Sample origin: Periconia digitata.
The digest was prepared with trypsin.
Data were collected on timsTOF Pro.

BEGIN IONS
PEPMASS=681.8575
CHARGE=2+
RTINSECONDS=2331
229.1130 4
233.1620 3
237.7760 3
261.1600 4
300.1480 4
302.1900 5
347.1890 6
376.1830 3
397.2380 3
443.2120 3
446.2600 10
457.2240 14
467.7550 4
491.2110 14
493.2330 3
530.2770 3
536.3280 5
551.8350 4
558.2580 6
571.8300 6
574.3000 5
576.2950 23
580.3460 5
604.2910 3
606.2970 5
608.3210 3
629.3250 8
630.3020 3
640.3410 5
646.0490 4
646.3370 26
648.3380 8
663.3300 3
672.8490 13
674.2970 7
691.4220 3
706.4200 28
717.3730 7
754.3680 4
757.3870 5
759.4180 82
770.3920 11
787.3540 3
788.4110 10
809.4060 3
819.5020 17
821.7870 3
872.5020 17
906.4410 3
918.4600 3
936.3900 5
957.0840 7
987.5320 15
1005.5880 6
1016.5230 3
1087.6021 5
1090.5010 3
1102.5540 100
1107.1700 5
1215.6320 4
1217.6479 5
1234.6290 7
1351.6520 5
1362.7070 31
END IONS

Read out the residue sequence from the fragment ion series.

For precursor m/z 681.8575 and charge 2+: neutral mass 1361.700 Da.

y series from the C-terminal end, starting value H2O + H+ (19.018):
y 347.1890: +328.1712 = a gap, left open
y 446.2600: +99.0710 = V
y 646.3370: +200.0770 = a gap that could be A + E
y 759.4180: +113.0810 = L/I
y 872.5020: +113.0840 = L/I
y 987.5320: +115.0300 = D
y 1102.5540: +115.0220 = D
y 1215.6320: +113.0780 = L/I
Remainder from the last y ion to MH+: 147.08 = F

From a start of one proton (1.007), the b ions read from the N-terminal end:
b2 261.1600: +260.1527 = a gap that could be F + L/I
b3 376.1830: +115.0230 = D
b4 491.2110: +115.0280 = D
b5 604.2910: +113.0800 = L/I
b6 717.3730: +113.0820 = L/I
b7 788.4110: +71.0380 = A
b9 1016.5230: +228.1120 = a gap that could be D + L/I, or E + V, or M + P
End of the b ladder to MH+ - H2O: 328.17 = a gap, left open

From b 788.4110, y 446.2600 and the neutral mass: 129.04 = E

Putting the steps together: FLDDLLAEV[gap 328.1712]. This is not a full sequence. I and L are not distinguished.

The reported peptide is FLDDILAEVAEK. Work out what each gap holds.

AEK weighs 328.175, for the gap of 328.1712.
Its calculated mass is 1361.708 Da, and the precursor gives 1361.700.

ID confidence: almost certain
Peak labels:
1102.5540	y10
759.4180	y7
1362.7070	p
646.3370	y6
576.2950	a5
872.5020	y8
987.5320	y9
491.2110	b4
457.2240	internal LDDI
672.8490	p-H2O²⁺
770.3920	b7-H2O
788.4110	b7
446.2600	y4
717.3730	b6
347.1890	y3
1215.6320	y11
261.1600	b2
604.2910	b5
376.1830	b3
1016.5230	b9
608.3210	y11²⁺
233.1620	a2